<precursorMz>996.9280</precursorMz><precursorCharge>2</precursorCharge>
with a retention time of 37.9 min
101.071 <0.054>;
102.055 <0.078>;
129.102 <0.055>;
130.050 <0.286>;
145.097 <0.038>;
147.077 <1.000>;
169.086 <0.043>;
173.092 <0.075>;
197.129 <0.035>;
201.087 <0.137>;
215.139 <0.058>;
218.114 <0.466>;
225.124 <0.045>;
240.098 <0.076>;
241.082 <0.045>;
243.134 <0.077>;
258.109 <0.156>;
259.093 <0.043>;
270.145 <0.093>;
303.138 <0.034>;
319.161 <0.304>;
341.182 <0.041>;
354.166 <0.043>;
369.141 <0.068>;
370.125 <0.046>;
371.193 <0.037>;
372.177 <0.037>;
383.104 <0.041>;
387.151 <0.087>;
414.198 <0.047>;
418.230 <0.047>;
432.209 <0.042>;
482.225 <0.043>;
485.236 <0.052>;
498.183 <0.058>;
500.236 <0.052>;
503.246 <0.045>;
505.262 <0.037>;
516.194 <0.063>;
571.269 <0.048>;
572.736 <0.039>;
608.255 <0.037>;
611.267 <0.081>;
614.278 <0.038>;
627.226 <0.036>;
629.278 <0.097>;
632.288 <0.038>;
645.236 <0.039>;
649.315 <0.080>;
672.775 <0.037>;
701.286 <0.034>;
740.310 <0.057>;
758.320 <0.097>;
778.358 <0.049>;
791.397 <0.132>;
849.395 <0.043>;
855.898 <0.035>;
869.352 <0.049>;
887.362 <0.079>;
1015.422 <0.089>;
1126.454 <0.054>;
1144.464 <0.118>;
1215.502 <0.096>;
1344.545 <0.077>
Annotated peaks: 101.071 (Imm-Q), 102.055 (a1), 130.050 (y1-NH3), 145.097 (int. TA-CO), 147.077 (y1), 173.092 (int. TA), 201.087 (y2-NH3), 215.139 (a2), 218.114 (y2), 225.124 (b2-H2O), 240.098 (int. EQ-H2O), 241.082 (int. EE-H2O), 243.134 (b2), 258.109 (int. EQ), 259.093 (int. EE), 319.161 (y3), 354.166 (b3-H2O), 369.141 (int. EQE-H2O), 371.193 (int. LEQ), 372.177 (b3), 387.151 (int. EQE), 418.230 (y4), 482.225 (b4-H2O), 500.236 (b4), 505.262 (y5), 516.194 (int. EQEE), 611.267 (b5-H2O), 629.278 (b5), 632.288 (y7-NH3), 649.315 (y7), 740.310 (b6-H2O), 758.320 (b6), 778.358 (y8), 849.395 (y9), 869.352 (b7-H2O), 887.362 (b7), 1015.422 (b8), 1126.454 (b9-H2O), 1144.464 (b9), 1215.502 (b10), 1344.545 (b11)
Possible peptides:
1) ELEQEEEQEAEGSSVTAQ 0.90
Modified residues: none; Calculated mass: 1991.8444 Da; Error: -1.5 ppm; Bonds covered: 15 of 17; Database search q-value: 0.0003; Source protein: Calcitonin gene-related peptide 1 (Calca, Q99JA0); Organism: Mus musculus

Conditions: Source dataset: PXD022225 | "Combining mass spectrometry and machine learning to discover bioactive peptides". Species of origin: Mus musculus. Peptidome map of seven metabolically active mouse tissues (liver, muscle, ileum, brain, pancreas, epididymal and subcutaneous fat) from four diabetes-research mouse groups: leptin receptor-deficient db/db versus db/+ on C57BL/KS, and C57BL/6J on low-fat versus high-fat diet, with 12 animals per group. The data were used to train a machine learning model that ranks candidate bioactive peptides, some of which were then tested for function. Sample conditions: material: brain; strain: C57BL/KS; genotype: Lepr db/+; health: lean control; time: age 15 weeks. The peptides were measured without protease digestion. Fragmentation by HCD.